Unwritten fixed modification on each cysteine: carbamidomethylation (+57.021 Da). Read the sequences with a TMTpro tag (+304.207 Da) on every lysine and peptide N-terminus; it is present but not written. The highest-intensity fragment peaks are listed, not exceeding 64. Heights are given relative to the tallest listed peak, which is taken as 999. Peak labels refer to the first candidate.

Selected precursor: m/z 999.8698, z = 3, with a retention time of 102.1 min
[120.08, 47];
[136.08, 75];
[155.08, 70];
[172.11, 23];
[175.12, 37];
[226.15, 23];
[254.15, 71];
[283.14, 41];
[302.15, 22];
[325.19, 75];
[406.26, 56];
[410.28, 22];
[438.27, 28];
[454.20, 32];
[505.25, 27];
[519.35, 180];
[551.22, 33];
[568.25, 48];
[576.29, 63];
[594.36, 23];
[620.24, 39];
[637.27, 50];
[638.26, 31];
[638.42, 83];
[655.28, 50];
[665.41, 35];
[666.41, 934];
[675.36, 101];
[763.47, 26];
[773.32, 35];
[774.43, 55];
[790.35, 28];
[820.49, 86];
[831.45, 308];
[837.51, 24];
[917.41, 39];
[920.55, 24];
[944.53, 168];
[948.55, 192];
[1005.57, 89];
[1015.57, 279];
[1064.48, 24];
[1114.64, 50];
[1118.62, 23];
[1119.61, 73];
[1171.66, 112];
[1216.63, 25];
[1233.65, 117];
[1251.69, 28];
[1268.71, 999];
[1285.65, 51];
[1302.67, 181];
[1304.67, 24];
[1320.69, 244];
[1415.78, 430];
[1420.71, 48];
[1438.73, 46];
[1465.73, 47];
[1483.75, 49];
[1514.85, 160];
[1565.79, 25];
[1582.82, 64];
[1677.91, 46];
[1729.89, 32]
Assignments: 1268.71 is y13 | 666.41 is b3 | 1415.78 is y14 | 831.45 is y8 | 1015.57 is y10 | 1320.69 is b10 | 948.55 is b6 | 1302.67 is b10-H2O | 519.35 is b2 | 944.53 is y9 | 1514.85 is y15 | 1233.65 is b9 | 1171.66 is y12 | 675.36 is y6 | 1005.57 is b7 | 820.49 is b5 | 638.42 is a3 | 136.08 is immonium Y | 325.19 is internal PGVA | 1119.61 is b8 | 254.15 is internal PGV | 155.08 is internal PG | 1582.82 is b12 | 576.29 is y5 | 406.26 is b1 | 774.43 is y7 | 1114.64 is y11 | 1483.75 is b11 | 568.25 is internal PGQGNN | 1465.73 is b11-H2O | 120.08 is immonium F | 1677.91 is y16 | 283.14 is internal PGQ | 175.12 is y1 | 454.20 is internal PGQGN | 1729.89 is b13 | 1251.69 is y13-NH3 | 438.27 is internal PGVAL | 505.25 is y4 | 763.47 is b4 | 1216.63 is b9-NH3 | 1565.79 is b12-NH3 | 920.55 is a6 | 302.15 is internal FPG
Sequence: TLFPGQGNNSYVFPGVALGVVACGLR - confident, 99%
PTMs: only the fixed ones
Elemental formula: C130[13C]7H214N34[15N]2O37S
Monoisotopic mass: 2996.5867 Da
Backbone bonds with an ion: 23 of 25
Source protein: NADP-dependent malic enzyme (Me1, P13697)
Protein's organism: Rattus norvegicus
Precursor neutral mass: 2996.588 Da

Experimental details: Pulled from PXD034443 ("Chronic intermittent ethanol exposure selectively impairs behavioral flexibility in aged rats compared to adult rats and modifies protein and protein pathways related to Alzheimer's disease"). The biological source of the sample is Rattus norvegicus. Recorded for this sample: material: hippocampus; time: young adult (8 weeks old at start); tmt mix: ethanol gavage and water gavage rats; fraction: 23. The peptides come from proteins digested with trypsin. Instrument of acquisition: Q Exactive HF.